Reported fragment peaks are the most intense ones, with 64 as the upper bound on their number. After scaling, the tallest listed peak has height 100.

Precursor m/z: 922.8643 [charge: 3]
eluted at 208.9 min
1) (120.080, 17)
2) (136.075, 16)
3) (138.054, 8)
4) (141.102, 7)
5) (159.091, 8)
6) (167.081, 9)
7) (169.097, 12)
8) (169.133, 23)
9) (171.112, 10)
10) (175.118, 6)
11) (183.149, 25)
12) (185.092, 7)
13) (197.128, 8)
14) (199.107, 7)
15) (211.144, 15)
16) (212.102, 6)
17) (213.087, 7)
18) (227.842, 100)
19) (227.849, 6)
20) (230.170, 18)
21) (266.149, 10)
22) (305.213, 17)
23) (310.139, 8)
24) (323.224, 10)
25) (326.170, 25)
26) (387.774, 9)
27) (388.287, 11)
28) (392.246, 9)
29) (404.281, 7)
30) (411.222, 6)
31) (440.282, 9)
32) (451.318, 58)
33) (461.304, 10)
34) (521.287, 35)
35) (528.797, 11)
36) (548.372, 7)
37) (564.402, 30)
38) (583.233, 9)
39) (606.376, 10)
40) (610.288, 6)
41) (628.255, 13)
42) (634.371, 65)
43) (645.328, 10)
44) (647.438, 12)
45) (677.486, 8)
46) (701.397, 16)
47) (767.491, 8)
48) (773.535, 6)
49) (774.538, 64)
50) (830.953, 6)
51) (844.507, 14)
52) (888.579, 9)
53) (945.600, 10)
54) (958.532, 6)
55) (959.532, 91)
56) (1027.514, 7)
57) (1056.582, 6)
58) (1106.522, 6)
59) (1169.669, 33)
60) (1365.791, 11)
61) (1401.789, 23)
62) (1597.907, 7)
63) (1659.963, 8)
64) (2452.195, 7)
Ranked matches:
#1 (+304.21)-SELPLDPLPVPTEEGNPLLK(+304.21) [confident, 99%]
Calculated mass: 2765.5712 Da
Precursor error: -0.0 ppm
Intensity explained: 63%
Backbone bonds with an ion: 14 of 19
Source protein: Neutral amino acid transporter B(0) (SLC1A5, Q15758)
Measured neutral mass: 2765.571 Da
Order not fixed by the main ion series: P4-L5, P9-V10, P11-E14
What each peak is:
internal PV-CO: 169.133
internal PT-CO: 171.112
internal LP-CO: 183.149
internal DP-CO: 185.092
internal PV: 197.128
internal PT: 199.107
internal LP: 211.144
internal NP: 212.102
internal DP: 213.087
intact tag: 305.213
internal PLD: 326.170
y(4)++: 387.774
b(1)+: 392.246
y(1)+: 451.318
b(2)+: 521.287
y(2)+: 564.402
a(3)+: 606.376
internal PTEEGN: 628.255
b(3)+: 634.371
y(3)+: 677.486
y(10)++: 701.397
y(4)+: 774.538
b(5)+: 844.507
y(5)+: 888.579
y(6)+: 945.600
b(6)+: 959.532
b(7)+: 1056.582
b(8)+: 1169.669
b(10)+: 1365.791
y(10)+: 1401.789
y(12)+: 1597.907

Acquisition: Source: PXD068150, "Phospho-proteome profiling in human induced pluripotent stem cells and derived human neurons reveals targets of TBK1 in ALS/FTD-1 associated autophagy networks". The sample was obtained from Homo sapiens. Conditions of this sample: method: TMTpro 18-plex, Orbitrap HCD MS2. Digestion of the proteins employed trypsin. Fragmented by HCD.